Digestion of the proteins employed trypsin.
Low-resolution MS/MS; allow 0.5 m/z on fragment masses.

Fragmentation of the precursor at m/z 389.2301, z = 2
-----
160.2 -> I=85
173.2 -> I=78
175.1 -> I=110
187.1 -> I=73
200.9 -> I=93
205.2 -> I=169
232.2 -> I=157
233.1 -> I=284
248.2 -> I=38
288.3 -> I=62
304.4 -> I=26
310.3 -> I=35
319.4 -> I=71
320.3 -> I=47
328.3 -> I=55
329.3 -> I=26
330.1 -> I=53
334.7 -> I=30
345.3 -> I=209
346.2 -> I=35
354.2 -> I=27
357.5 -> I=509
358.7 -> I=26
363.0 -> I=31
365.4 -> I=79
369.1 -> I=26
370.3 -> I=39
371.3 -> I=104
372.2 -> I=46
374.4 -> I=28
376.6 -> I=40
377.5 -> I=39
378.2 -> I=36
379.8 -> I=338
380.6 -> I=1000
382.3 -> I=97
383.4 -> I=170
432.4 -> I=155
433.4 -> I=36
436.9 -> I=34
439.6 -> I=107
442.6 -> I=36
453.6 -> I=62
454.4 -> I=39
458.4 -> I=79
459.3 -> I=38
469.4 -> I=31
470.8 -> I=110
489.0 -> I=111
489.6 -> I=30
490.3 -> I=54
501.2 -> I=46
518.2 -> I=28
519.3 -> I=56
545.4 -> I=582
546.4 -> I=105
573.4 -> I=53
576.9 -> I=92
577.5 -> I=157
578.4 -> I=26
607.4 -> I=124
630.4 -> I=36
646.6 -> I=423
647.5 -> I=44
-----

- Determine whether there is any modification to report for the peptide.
  Modifications to report: none.

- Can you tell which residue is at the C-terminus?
  Lysine, K.

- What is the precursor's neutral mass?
  Applying (m/z − 1.00728) × 2 yields 776.446 Da.

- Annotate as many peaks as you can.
  248.2 [y2] | 319.4 [y3] | 432.4 [y4] | 545.4 [y5] | 646.6 [y6] | 233.1 [b2] | 328.3 [b3-H2O] | 205.2 [a2] | 380.6 [parent-H2O++] | 433.4 [y4 13C] | 546.4 [y5 13C] | 647.5 [y6 13C]

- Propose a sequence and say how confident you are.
  * MTIIATK [probable]

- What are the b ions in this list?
  b2.